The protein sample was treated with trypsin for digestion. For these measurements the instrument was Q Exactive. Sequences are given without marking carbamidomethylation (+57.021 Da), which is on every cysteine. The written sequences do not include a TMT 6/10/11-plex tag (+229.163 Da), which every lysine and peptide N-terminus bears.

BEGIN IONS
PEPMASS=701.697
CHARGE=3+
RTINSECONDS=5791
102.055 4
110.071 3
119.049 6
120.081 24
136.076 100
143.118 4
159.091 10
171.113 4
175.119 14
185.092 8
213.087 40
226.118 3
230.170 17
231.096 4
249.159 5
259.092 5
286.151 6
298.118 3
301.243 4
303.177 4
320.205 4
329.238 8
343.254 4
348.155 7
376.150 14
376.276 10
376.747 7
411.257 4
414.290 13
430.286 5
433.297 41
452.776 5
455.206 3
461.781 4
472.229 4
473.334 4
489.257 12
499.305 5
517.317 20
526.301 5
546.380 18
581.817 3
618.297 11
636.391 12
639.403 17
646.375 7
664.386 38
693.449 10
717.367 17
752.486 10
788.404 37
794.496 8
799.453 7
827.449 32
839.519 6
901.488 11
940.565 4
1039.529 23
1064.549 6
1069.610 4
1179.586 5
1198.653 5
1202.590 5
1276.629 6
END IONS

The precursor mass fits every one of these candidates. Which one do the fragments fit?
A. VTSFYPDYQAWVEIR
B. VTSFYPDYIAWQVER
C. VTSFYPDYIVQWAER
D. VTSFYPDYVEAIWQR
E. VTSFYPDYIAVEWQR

E.

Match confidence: 0.99
Annotated peaks:
175.119  y1 +R
303.177  y2 +Q
489.257  y3 +W
618.297  y4 +E
717.367  y5 +V
788.404  y6 +A
901.488  y7 +I
1064.549  y8 +Y
1179.586  y9 +D
1276.629  y10 +P
329.238  b1 +V
430.286  b2 +T
517.317  b3 +S
664.386  b4 +F
827.449  b5 +Y
1039.529  b7 +PD
1202.590  b8 +Y
286.151  y2-NH3
472.229  y3-NH3
499.305  b3-H2O
646.375  b4-H2O
301.243  a1
636.391  a4
799.453  a5
143.118  internal AV-CO
171.113  internal AV
185.092  internal PD-CO
213.087  internal PD
376.150  internal YPD
102.055  immonium E
120.081  immonium F
136.076  immonium Y
159.091  immonium W
230.170  cleaved tag